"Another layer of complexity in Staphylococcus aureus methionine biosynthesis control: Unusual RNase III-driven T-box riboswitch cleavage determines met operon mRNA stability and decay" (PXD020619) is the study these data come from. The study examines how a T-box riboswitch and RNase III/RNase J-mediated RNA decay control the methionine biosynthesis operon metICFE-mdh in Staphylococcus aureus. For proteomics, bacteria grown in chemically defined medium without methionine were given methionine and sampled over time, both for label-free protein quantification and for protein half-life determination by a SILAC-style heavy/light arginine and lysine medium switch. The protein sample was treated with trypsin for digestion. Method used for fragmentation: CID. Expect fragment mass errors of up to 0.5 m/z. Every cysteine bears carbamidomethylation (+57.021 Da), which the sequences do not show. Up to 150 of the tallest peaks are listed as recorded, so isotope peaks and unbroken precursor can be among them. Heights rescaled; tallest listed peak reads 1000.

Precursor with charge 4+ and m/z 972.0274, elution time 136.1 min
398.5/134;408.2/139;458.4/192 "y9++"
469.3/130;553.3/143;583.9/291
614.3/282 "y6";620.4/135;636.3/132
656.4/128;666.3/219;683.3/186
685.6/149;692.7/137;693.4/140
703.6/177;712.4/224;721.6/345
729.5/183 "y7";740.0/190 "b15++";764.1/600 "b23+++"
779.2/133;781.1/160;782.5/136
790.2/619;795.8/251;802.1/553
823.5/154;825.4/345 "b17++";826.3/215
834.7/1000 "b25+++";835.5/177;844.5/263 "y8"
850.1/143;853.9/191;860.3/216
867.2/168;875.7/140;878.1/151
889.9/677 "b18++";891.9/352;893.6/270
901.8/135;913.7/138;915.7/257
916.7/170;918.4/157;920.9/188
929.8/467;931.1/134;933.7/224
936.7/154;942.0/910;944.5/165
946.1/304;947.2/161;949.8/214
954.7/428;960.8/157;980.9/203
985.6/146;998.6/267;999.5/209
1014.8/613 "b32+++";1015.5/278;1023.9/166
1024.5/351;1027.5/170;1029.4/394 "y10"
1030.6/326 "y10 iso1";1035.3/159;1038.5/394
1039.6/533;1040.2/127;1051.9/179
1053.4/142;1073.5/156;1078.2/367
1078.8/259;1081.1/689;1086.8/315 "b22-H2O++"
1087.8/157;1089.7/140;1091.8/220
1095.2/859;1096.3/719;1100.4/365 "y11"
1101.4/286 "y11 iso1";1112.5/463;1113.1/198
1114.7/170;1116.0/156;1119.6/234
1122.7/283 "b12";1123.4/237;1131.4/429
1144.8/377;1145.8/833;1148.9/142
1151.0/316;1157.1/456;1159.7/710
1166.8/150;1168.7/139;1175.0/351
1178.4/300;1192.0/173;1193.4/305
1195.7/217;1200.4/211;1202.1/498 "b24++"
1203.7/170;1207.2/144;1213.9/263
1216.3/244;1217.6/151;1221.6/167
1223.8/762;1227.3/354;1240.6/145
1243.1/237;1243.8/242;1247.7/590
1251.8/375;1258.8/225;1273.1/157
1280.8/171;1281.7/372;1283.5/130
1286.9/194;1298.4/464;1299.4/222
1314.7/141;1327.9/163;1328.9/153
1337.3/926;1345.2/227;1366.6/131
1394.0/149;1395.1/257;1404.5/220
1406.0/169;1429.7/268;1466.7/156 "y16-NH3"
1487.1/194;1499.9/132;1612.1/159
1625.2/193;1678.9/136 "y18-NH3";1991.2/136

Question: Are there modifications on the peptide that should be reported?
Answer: None to report.

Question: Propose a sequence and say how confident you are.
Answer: VAVAGGIKPDTIKDIVAESPDLVIVGGGIANADDPVEAAK
Match probability: 0.99

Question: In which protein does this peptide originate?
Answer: 3-hexulose-6-phosphate synthase (SAV0570, Q99W39), residues 162 to 201.

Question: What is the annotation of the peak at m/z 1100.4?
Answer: m/z 1100.4 is y11: the last 11 residues (ANADDPVEAAK), charge 1+.

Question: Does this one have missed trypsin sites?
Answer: The peptide has 1, after K13.